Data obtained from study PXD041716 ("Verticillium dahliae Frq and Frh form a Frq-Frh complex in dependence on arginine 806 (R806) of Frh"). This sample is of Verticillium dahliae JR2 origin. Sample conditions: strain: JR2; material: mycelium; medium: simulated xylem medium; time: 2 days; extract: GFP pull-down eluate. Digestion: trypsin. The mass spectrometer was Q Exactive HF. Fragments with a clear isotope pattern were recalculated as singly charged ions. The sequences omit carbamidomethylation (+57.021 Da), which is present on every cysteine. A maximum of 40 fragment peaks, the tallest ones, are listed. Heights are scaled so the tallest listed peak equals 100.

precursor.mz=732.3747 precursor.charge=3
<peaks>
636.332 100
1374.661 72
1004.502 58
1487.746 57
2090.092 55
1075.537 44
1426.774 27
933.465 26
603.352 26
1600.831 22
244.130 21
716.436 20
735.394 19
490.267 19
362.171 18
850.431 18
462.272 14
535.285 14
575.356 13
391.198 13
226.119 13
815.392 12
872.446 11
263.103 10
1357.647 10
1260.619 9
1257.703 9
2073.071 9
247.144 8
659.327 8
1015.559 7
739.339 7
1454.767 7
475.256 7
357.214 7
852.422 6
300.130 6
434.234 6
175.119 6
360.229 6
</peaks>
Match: none found